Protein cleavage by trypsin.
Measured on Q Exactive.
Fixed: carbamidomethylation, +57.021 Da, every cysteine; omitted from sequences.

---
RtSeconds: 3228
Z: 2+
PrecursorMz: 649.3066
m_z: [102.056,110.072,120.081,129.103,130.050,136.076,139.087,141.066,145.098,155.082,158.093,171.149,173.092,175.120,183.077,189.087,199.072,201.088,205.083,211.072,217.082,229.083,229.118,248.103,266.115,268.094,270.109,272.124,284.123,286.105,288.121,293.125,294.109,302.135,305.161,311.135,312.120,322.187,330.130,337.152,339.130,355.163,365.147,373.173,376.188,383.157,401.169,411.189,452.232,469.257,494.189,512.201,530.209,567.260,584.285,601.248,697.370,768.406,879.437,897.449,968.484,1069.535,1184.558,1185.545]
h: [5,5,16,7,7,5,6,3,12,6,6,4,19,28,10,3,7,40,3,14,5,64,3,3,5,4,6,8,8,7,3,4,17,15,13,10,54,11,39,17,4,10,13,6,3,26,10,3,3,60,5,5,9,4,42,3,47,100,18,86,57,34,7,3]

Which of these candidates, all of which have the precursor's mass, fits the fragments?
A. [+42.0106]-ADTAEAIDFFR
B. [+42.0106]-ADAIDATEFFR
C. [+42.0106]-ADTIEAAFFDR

A fits best.

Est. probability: 0.90
Fragment assignments: {"768.406": "y6", "897.449": "y7", "229.083": "b2", "469.257": "y3", "968.484": "y8", "312.120": "b3-H2O", "697.370": "y5", "584.285": "y4", "201.088": "a2", "330.130": "b3", "1069.535": "y9", "175.120": "y1", "383.157": "b4-H2O", "173.092": "internal-TA", "879.437": "y7-H2O", "120.081": "immonium F", "302.135": "a3", "211.072": "b2-H2O", "305.161": "y2-NH3", "145.098": "internal-TA-CO", "322.187": "y2", "401.169": "b4", "530.209": "b5", "272.124": "internal-AEA", "1184.558": "y10", "199.072": "internal-DT-H2O", "155.082": "internal-TA-H2O", "158.093": "y1-NH3", "373.173": "a4", "270.109": "internal-DTA-H2O", "512.201": "b5-H2O", "102.056": "immonium E", "217.082": "internal-DT", "567.260": "y4-NH3", "452.232": "y3-NH3", "189.087": "internal-DT-CO", "288.121": "internal-DTA", "601.248": "b6", "376.188": "internal-IDF", "229.118": "internal-ID"}